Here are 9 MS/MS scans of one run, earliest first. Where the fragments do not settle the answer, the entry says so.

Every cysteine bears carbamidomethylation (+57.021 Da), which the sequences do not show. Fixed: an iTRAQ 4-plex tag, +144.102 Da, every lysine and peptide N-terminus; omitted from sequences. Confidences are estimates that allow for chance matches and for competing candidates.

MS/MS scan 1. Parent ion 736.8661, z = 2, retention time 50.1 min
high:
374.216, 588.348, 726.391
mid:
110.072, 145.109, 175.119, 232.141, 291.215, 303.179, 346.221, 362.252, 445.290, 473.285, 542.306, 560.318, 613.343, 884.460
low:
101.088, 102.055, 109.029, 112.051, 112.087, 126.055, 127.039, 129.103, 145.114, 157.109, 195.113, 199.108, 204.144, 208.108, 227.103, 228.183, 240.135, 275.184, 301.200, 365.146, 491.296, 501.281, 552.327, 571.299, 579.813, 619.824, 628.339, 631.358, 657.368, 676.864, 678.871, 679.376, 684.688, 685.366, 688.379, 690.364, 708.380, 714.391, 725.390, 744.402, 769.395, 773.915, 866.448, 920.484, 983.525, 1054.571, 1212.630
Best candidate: SAAVSASS(ph)PEAK
ID confidence: probable, 95%
PTMs: phosphorylation on S8 | Source protein: DNA mismatch repair protein Msh6 (Msh6, P54276) | Precursor neutral mass: 1471.718 Da
Ion assignments: immonium E at 102.055, whole tag at 145.109, int PE-CO at 199.108, a1 at 204.144, int PE at 227.103, b1 at 232.141, a2 at 275.184, y1 at 291.215, b2 at 303.179, a3 at 346.221, y2 at 362.252, b3 at 374.216, a4 at 445.290, b4 at 473.285, y3 at 491.296, b5-H2O at 542.306, b5 at 560.318, y4 at 588.348, b6-H2O at 613.343, b6 at 631.358, y5-H3PO4 at 657.368, y6-H3PO4 at 744.402, b9-H3PO4 at 884.460

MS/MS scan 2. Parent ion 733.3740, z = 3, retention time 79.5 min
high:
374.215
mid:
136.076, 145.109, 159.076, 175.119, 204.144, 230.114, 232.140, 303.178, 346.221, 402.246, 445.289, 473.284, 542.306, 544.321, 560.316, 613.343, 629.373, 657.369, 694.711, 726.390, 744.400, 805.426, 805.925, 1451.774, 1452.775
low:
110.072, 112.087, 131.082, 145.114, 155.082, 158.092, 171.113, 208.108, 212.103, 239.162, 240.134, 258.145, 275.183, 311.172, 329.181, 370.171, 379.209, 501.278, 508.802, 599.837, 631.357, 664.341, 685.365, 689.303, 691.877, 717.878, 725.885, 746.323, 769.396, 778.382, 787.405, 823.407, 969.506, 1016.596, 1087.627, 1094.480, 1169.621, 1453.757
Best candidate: SAAVSASS(ph)PEAKDLNGGLR
ID confidence: probable, 95%
PTMs: phosphorylation on S8 | Source protein: DNA mismatch repair protein Msh6 (Msh6, P54276) | Precursor neutral mass: 2197.100 Da
Ion assignments: immonium R-NH3 at 112.087, int SA-CO at 131.082, whole tag at 145.109, y1-NH3 at 158.092, int SA at 159.076, int AV at 171.113, y1 at 175.119, a1 at 204.144, b1 at 232.140, int AVS-H2O at 240.134, int AVS at 258.145, a2 at 275.183, b2 at 303.178, int AAVS at 329.181, a3 at 346.221, b3 at 374.215, y4 at 402.246, a4 at 445.289, b4 at 473.284, y8²⁺ at 508.802, b5-H2O at 542.306, y9²⁺ at 544.321, b5 at 560.316, y10-H2O²⁺ at 599.837, b6-H2O at 613.343, y6 at 629.373, b6 at 631.357, y11²⁺ at 657.369, int PEAKD at 685.365, y12-H3PO4²⁺ at 691.877, y7-H2O at 726.390, y7 at 744.400, b8-H3PO4 at 787.405, y8 at 1016.596, y9 at 1087.627

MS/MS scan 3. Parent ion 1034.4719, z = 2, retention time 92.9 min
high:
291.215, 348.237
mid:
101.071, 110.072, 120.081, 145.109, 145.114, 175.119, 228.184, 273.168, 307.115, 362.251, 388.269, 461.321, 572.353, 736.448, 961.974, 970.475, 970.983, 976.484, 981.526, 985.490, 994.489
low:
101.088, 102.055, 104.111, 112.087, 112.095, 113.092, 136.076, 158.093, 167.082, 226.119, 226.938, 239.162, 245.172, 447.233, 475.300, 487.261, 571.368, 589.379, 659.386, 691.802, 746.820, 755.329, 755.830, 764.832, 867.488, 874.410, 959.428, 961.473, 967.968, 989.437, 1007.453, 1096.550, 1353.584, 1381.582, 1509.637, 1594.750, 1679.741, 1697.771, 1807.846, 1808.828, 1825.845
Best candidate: QSSS(ph)SRDDNMFQIGK
ID confidence: uncertain, 50%
Alternatives: QSSSS(ph)RDDNMFQIGK [uncertain, 40%]
The doubt is over which residue is modified.
Source protein: Activated RNA polymerase II transcriptional coactivator p15 (Sub1, P11031) | Precursor neutral mass: 2066.929 Da
Ion assignments (best match): immonium Q at 101.071, immonium R-NH3 at 112.087, immonium F at 120.081, whole tag at 145.109, a1 at 245.172, b1 at 273.168, y1 at 291.215, y2 at 348.237, b3 at 447.233, y3 at 461.321, y4-H2O at 571.368, y4-NH3 at 572.353, y4 at 589.379, y5 at 736.448, b12-H3PO4²⁺ at 755.329, y6 at 867.488, b7-H3PO4 at 874.410, y7 at 981.526, prec-H3PO4²⁺ at 985.490, b8-H3PO4 at 989.437, y8 at 1096.550, b11-H3PO4 at 1381.582

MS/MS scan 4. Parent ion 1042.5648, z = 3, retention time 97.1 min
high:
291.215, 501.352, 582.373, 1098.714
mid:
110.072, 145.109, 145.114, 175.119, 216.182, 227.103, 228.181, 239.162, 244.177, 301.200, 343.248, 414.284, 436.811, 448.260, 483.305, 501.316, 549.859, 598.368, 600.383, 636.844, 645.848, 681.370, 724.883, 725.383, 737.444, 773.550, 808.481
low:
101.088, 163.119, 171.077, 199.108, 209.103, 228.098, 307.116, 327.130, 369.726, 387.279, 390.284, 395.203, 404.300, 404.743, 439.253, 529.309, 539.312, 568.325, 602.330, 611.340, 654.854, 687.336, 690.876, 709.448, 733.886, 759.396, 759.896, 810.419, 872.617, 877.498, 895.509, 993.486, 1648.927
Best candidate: VVASVHASIS(ph)GSSASSTSSTPEVKPLK
ID confidence: favoured, 80%
Alternatives: VVASVHAS(ph)ISGSSASSTSSTPEVKPLK [outside chance, 5%]
The doubt is over which residue is modified.
Source protein: Arf-GAP domain and FG repeat-containing protein 1 (Agfg1, Q8K2K6) | Precursor neutral mass: 3124.673 Da
Ion assignments (best match): immonium H at 110.072, whole tag at 145.109, int TP at 199.108, int HA at 209.103, a1 at 216.182, int PE at 227.103, b1 at 244.177, y1 at 291.215, b2 at 343.248, y4²⁺ at 387.279, int ASVH at 395.203, y2 at 404.300, b7²⁺ at 404.743, b3 at 414.284, y5²⁺ at 436.811, b8-H2O²⁺ at 439.253, b8²⁺ at 448.260, b4-H2O at 483.305, b4 at 501.316, y3 at 501.352, b10-H3PO4²⁺ at 539.312, y7²⁺ at 549.859, b5-H2O at 582.373, int PEVK at 598.368, b5 at 600.383, b12-H3PO4²⁺ at 611.340, b13-H3PO4²⁺ at 654.854, a6 at 709.448, b15-H3PO4²⁺ at 733.886, b6 at 737.444, y4 at 773.550, b7 at 808.481, y5 at 872.617, b8-H2O at 877.498, b8 at 895.509, y7 at 1098.714, y13 at 1648.927

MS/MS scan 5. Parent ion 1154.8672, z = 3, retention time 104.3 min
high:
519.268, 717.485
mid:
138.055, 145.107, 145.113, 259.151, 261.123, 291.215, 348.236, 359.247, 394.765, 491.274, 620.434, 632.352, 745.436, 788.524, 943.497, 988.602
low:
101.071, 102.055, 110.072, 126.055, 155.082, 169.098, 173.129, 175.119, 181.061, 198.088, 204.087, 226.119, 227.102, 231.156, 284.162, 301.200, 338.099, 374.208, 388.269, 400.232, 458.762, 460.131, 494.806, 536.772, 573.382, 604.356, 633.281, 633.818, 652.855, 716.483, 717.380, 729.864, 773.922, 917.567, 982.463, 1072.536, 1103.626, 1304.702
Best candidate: NPYLLS(ph)EEEDGDGDASIENSDAEAPKGK
ID confidence: secure, 98%
PTMs: phosphorylation on S6 | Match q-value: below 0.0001 | Source protein: Ribosome quality control complex subunit NEMF (Nemf, Q8CCP0) | Precursor neutral mass: 3461.580 Da
Ion assignments: immonium E at 102.055, whole tag at 145.107, int AP at 169.098, a1 at 231.156, b1 at 259.151, int PY at 261.123, y1 at 291.215, y2 at 348.236, y4²⁺ at 359.247, int PYL at 374.208, y5²⁺ at 394.765, a3 at 491.274, y7²⁺ at 494.806, b3 at 519.268, a4 at 604.356, y3 at 620.434, b4 at 632.352, y10²⁺ at 652.855, y11²⁺ at 717.380, y4 at 717.485, b5 at 745.436, y12²⁺ at 773.922, y5 at 788.524, y6 at 917.567, b7-H3PO4 at 943.497, y7 at 988.602, b8-H3PO4 at 1072.536, y8 at 1103.626, y10 at 1304.702

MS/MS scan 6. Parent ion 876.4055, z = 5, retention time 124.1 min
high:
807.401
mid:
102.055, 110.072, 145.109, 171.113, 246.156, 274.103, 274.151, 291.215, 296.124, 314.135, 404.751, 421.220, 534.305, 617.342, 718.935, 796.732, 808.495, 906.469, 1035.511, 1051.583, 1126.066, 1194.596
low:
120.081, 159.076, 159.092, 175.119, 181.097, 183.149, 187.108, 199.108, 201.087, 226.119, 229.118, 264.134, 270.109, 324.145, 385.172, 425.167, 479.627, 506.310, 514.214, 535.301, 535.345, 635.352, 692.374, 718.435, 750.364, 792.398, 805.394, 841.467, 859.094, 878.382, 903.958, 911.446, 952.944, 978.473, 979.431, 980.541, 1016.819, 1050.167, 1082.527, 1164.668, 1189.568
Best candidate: EFITGDVEPTDAESAWHS(ph)ENEEEDKLAGDMKNK
ID confidence: probable, 95%
PTMs: phosphorylation on S18 | Source protein: Nucleosome assembly protein 1-like 4 (Nap1l4, Q78ZA7) | Precursor neutral mass: 4376.991 Da
Ion assignments: immonium E at 102.055, immonium H at 110.072, immonium F at 120.081, whole tag at 145.109, int TG at 159.076, immonium W at 159.092, int PT-CO at 171.113, int PT-H2O at 181.097, int PT at 199.108, int AE at 201.087, int VE at 229.118, a1 at 246.156, int TGD at 274.103, b1 at 274.151, y1 at 291.215, int PTD-H2O at 296.124, int PTD at 314.135, int WH at 324.145, int PTDA at 385.172, y4²⁺ at 404.751, b2 at 421.220, y9³⁺ at 479.627, a3 at 506.310, int PTDAE at 514.214, b3 at 534.305, b4-H2O at 617.342, b4 at 635.352, b5 at 692.374, y9²⁺ at 718.935, b6 at 807.401, y4 at 808.495, b7 at 906.469, y6 at 980.541, b8 at 1035.511, y7 at 1051.583, y16-H3PO4²⁺ at 1126.066, y8 at 1164.668, y17-H3PO4²⁺ at 1194.596

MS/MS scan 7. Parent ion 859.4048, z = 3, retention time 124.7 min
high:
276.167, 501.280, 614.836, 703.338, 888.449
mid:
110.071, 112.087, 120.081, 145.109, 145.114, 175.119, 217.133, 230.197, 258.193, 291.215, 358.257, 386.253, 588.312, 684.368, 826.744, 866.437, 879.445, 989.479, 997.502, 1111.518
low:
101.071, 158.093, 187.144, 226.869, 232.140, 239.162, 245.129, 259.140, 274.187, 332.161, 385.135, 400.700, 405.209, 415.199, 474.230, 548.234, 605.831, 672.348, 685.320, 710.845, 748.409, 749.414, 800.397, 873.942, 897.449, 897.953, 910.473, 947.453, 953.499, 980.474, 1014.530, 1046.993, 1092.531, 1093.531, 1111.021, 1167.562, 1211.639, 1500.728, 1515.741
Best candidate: LGADSDPFSTDTLSSRPLS(ph)ETR
ID confidence: probable, 95%
PTMs: phosphorylation on S19 | Source protein: Ankyrin repeat and IBR domain-containing protein 1 (Ankib1, Q6ZPS6) | Precursor neutral mass: 2575.193 Da
Ion assignments: immonium R-NH3 at 112.087, immonium F at 120.081, whole tag at 145.109, y1-NH3 at 158.093, y1 at 175.119, int PF-CO at 217.133, a1 at 230.197, int PF at 245.129, b1 at 258.193, y2-NH3 at 259.140, y2 at 276.167, int PFS at 332.161, a3 at 358.257, b3 at 386.253, y3 at 405.209, y4-H3PO4 at 474.230, b4 at 501.280, int PFSTD at 548.234, b5 at 588.312, y11-H3PO4²⁺ at 614.836, y12-H3PO4²⁺ at 672.348, y6-H3PO4 at 684.368, b6 at 703.338, b7 at 800.397, prec-H3PO4³⁺ at 826.744, y16-H3PO4²⁺ at 888.449, b8 at 947.453, y18-H3PO4²⁺ at 989.479, y9-H3PO4 at 1014.530, y19-H3PO4²⁺ at 1046.993, y21-H3PO4²⁺ at 1111.021, y21-H3PO4²⁺ M+1 at 1111.518

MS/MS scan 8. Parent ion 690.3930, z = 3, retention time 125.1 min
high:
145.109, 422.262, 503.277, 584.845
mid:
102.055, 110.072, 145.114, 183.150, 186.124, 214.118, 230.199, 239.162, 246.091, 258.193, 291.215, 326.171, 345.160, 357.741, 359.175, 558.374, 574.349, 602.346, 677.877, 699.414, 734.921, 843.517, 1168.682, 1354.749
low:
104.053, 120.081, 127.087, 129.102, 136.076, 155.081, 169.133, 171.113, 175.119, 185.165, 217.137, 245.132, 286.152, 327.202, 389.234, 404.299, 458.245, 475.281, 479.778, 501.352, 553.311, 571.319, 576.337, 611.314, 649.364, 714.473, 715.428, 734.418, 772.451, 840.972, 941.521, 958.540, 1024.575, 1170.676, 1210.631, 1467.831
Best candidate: IMNVIGEPIDERGPIK
ID confidence: secure, 99%
PTMs: only the fixed ones | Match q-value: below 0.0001 | Source protein: ATP synthase F(1) complex catalytic subunit beta, mitochondrial (Atp5f1b, P56480) | Precursor neutral mass: 2068.157 Da
Ion assignments: immonium E at 102.055, immonium M at 104.053, int GP-CO at 127.087, whole tag at 145.109, int GP at 155.081, int IG at 171.113, int NV-CO at 186.124, int NV at 214.118, a1 at 230.199, int MN at 246.091, b1 at 258.193, int ER at 286.152, y1 at 291.215, int PID at 326.171, int NVI at 327.202, int MNV at 345.160, y5²⁺ at 357.741, b2 at 389.234, y2 at 404.299, y6²⁺ at 422.262, int MNVI at 458.245, a3 at 475.281, y7²⁺ at 479.778, y3 at 501.352, b3 at 503.277, y4 at 558.374, a4 at 574.349, y9-NH3²⁺ at 576.337, y9²⁺ at 584.845, b4 at 602.346, int PIDER at 611.314, y10²⁺ at 649.364, y11²⁺ at 677.877, y5 at 714.473, b5 at 715.428, y12²⁺ at 734.418, y12²⁺ M+1 at 734.921, b6 at 772.451, y14²⁺ at 840.972, y6 at 843.517, y7-NH3 at 941.521, y7 at 958.540, y9 at 1168.682, y11 at 1354.749, y12 at 1467.831

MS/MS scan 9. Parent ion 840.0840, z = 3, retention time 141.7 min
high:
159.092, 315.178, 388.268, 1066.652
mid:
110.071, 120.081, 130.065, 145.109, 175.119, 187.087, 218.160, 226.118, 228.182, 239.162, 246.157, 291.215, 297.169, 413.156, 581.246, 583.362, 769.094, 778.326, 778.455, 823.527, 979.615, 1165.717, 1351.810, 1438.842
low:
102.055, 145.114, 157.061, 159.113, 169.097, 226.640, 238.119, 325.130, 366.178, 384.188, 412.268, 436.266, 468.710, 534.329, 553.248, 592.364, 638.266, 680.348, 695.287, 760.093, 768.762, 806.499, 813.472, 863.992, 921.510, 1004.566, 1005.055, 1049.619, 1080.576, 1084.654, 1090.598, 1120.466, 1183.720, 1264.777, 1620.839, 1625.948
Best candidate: TS(ph)PAGGTWSSVVSGVPRLS(ph)PK
ID confidence: secure, 99%
PTMs: phosphorylation on S2 and phosphorylation on S19 | Source protein: Ataxin-2 (Atxn2, O70305) | Precursor neutral mass: 2517.230 Da
Ion assignments: whole tag at 145.109, immonium W at 159.092, int PA at 169.097, a1 at 218.160, int PAG at 226.118, b1 at 246.157, y1 at 291.215, b2-H3PO4 at 315.178, int PAGGT at 384.188, y2 at 388.268, y6-H3PO4²⁺ at 412.268, b2 at 413.156, a4 at 553.248, b4 at 581.246, y10-H3PO4²⁺ at 583.362, b5 at 638.266, b6 at 695.287, b7-H2O at 778.326, y6-H3PO4 at 823.527, y6 at 921.510, y8-H3PO4 at 979.615, y19-H3PO4²⁺ at 1004.566, y9-H3PO4 at 1066.652, y10-H3PO4 at 1165.717, y11-H3PO4 at 1264.777, y12-H3PO4 at 1351.810, y13-H3PO4 at 1438.842

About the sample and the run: Sampled organism(s): Mus musculus. Conditions of this sample: material: primary astrocytes; extract: singly phosphorylated peptides; fraction: 2. The peptides result from digestion with trypsin. Note that the instrument was Q Exactive.